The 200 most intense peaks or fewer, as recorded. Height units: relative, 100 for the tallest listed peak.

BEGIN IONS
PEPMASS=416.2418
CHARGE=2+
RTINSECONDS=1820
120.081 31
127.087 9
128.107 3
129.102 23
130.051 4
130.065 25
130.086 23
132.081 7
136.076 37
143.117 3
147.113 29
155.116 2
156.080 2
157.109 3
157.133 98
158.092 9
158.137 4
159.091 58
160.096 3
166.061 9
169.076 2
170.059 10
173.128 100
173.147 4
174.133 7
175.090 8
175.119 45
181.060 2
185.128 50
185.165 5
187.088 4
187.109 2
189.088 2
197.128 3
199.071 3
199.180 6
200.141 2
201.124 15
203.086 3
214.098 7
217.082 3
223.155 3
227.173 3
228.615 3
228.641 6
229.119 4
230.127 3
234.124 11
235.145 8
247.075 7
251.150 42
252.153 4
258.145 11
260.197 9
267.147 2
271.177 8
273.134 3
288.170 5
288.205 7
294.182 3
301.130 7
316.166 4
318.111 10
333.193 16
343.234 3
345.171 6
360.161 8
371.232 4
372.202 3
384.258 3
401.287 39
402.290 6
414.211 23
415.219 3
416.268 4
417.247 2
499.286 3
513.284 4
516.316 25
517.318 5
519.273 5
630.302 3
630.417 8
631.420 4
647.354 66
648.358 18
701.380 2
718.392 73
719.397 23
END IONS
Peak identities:
157.133 → a_2
718.392 → y_6
647.354 → y_5
185.128 → b_2
175.119 → y_1
401.287 → y_3
516.316 → y_4
719.397 → y_6 iso1
648.358 → y_5 iso1
318.111 → int. AMD
158.092 → y_1-NH3
360.161 → int. MDL
271.177 → y_2-NH3
288.205 → y_2
402.290 → y_3 iso1
517.318 → y_4 iso1
158.137 → a_2 iso1
316.166 → b_3
157.109 → y_1-H2O
499.286 → y_4-NH3
384.258 → y_3-NH3
Top candidate: IAMDLLR
How sure: very high, 99%
PTMs: none | Monoisotopic mass: 830.4684 Da | Cleavages seen: 6 of 6 | Observed mass: 830.469 Da

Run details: Digested with trypsin. The measurements used Q Exactive HF as the mass spectrometer and HCD for fragmentation.